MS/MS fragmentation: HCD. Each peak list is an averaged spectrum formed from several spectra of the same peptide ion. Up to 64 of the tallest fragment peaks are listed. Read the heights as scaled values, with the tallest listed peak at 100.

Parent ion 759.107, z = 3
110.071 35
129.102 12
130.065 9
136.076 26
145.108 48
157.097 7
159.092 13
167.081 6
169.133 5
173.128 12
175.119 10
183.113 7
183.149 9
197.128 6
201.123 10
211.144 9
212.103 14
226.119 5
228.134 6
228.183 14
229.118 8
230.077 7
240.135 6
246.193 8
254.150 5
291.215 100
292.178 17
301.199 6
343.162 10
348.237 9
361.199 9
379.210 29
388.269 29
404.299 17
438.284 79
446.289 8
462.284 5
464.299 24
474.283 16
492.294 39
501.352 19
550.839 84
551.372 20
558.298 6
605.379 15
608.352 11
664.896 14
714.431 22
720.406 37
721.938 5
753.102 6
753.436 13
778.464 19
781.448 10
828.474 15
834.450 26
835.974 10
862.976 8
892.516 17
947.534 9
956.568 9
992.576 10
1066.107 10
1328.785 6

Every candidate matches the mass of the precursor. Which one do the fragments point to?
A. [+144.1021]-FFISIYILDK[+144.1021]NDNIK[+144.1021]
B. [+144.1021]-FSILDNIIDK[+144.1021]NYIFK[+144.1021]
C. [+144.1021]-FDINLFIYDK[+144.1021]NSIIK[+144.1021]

Candidate B, [+144.1021]-FSILDNIIDK[+144.1021]NYIFK[+144.1021]. A count of matched b and y ions gives 4 for A, 22 for B and 4 for C.

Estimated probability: 99%
Fragment assignments:
- imm(Y), 136.076
- cleaved tag, 145.108
- SI-CO internal, 173.128
- SI-H2O internal, 183.113
- SI internal, 201.123
- NI internal, 228.134
- LD internal, 229.118
- DN internal, 230.077
- y1, 291.215
- b1, 292.178
- LDN internal, 343.162
- b2-H2O, 361.199
- b2, 379.210
- y2, 438.284
- a3, 464.299
- b3-H2O, 474.283
- b3, 492.294
- y6^2, 550.839
- y3, 551.372
- b4, 605.379
- y7^2, 608.352
- y8^2, 664.896
- y4, 714.431
- b5, 720.406
- parent-H2O^3, 753.102
- parent-NH3^3, 753.436
- y10^2, 778.464
- b11^2, 781.448
- y5, 828.474
- b6, 834.450
- y11^2, 835.974
- b12^2, 862.976
- y12^2, 892.516
- b7, 947.534
- y14^2, 992.576
- y8, 1328.785